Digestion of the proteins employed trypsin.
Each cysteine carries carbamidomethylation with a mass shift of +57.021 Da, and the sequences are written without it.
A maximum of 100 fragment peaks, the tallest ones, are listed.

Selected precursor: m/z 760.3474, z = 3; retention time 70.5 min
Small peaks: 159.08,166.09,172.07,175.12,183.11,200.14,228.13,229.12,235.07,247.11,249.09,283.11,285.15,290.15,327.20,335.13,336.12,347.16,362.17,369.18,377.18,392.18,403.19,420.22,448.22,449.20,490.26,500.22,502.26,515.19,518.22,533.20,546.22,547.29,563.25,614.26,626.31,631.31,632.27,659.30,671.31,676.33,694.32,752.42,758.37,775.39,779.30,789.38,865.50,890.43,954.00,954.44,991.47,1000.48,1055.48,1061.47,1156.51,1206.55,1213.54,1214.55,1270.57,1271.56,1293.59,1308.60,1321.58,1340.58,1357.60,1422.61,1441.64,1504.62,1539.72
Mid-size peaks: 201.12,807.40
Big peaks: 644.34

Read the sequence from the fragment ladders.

A neutral mass of 2278.020 Da follows from the precursor at m/z 760.3474 with charge 3+.

The y-ion series, read from the C-terminus, with a start of 19.018 (water plus a proton):
y1 175.12: +156.10 = R
y2 290.15: +115.03 = D
y3 377.18: +87.03 = S
y4 490.26: +113.08 = L/I
y5 547.29: +57.03 = G
y6 644.34: +97.05 = P
y7 807.40: +163.06 = Y
y8 954.44: +147.04 = M(+15.99)
y9 1055.48: +101.04 = T
y10 1156.51: +101.03 = T
y11 1213.54: +57.03 = G
y12 1270.57: +57.03 = G
y13 1357.60: +87.03 = S
y14 1504.62: +147.02 = M(+15.99)
From the end of the y ladder to the whole peptide (MH+): 774.41 = unidentified residues

Start at 1.007 (a proton) and follow the b series from the N-terminus:
b2 229.12: +228.11 = a gap that fits D + L/I, or E + V, or M + P (order open)
b3 392.18: +163.06 = Y
b4 449.20: +57.02 = G
b5 563.25: +114.05 = N
b6 676.33: +113.08 = L/I
b7 775.39: +99.06 = V

So far the sequence reads {228.11}YGNLVM[Oxidation]SGGTTM[Oxidation]YPGLSDR, with masses in place of the unread parts. Any L could be I.

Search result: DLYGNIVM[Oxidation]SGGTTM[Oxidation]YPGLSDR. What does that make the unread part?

The gap of 228.11 is DL, calculated 228.111.
Peptide mass: 2278.025 Da (calculated).

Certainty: 99%
Identified fragments: {"y6": 644.34, "y7": 807.40, "a2": 201.12, "y5": 547.29, "y8": 954.44, "b6": 676.33, "b2": 229.12, "y1": 175.12, "y3": 377.18, "y9": 1055.48, "y8-CH4SO": 890.43, "y13": 1357.60, "internal YGN": 335.13, "b5": 563.25, "b6-NH3": 659.30, "internal GNI": 285.15, "b12-H2O": 1206.55, "b5-NH3": 546.22, "y4": 490.26, "b7": 775.39, "b4": 449.20, "internal TM[Oxidation]": 249.09, "b3": 392.18, "y13-NH3": 1340.58, "internal LYGN": 448.22, "internal VM[Oxidation]": 247.11, "y12": 1270.57, "internal NI": 228.13, "y7-H2O": 789.38, "internal GT": 159.08, "y14": 1504.62, "internal GN": 172.07, "y11": 1213.54, "b7-NH3": 758.37, "y10": 1156.51, "internal NI-CO": 200.14, "y15-CH4SO": 1539.72, "internal NIV": 327.20, "internal M[Oxidation]S": 235.07, "y2": 290.15}